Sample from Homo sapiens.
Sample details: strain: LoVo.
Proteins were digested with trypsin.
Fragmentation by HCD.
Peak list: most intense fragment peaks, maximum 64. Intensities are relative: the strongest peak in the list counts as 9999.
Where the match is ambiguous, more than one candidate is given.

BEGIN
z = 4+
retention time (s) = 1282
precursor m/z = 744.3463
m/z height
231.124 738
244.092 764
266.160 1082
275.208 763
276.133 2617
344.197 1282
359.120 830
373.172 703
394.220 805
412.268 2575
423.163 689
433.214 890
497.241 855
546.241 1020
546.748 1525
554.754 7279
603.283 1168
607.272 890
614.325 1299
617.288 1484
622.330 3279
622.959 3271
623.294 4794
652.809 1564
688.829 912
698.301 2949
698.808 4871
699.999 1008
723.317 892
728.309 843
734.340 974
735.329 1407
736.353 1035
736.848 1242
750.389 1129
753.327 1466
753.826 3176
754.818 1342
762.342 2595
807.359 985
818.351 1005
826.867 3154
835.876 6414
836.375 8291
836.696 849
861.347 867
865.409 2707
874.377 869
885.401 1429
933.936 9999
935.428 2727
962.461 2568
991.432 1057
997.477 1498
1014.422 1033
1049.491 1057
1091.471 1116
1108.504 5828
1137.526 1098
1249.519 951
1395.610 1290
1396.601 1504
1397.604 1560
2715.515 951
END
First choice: KHQEVQDQDPVFQGSDSSGYQSDHKK
P(correct): 0.99
Lower-ranked matches: none
Mods: none
Cleavages seen: 16 of 25
Protein: DNA-directed RNA polymerase I subunit RPA43 (POLR1F, Q3B726)
Position in protein: 283-308
Precursor neutral mass: 2973.356 Da
Residues the ladder does not order: K1-H2, E4-V5, G14-S17, G19-Q21, S22-D23
Labelled peaks: 244.092 is internal QD | 266.160 is b2 | 275.208 is y2 | 276.133 is internal FQ | 344.197 is internal PVF | 359.120 is internal DQD | 394.220 is b3 | 412.268 is y3 | 433.214 is b7^2 | 497.241 is b8^2 | 546.241 is b9-NH3^2 | 554.754 is b9^2 | 603.283 is b10^2 | 614.325 is y5 | 617.288 is y11-H2O^2 | 622.330 is b5 | 622.959 is y17^3 | 623.294 is y17^3 M+1 | 652.809 is b11^2 | 698.301 is y13^2 | 698.808 is y13^2 M+1 | 750.389 is b6 | 753.327 is y14-H2O^2 | 753.826 is y14-NH3^2 | 762.342 is y14^2 | 826.867 is y15-H2O^2 | 835.876 is y15^2 | 836.375 is y15^2 M+1 | 865.409 is b7 | 885.401 is y16^2 | 933.936 is y17^2 | 962.461 is y8 | 991.432 is y18^2 | 1049.491 is y9 | 1091.471 is b9-NH3 | 1108.504 is b9 | 1395.610 is y13 | 1396.601 is y13 M+1 | 1397.604 is y13 M+2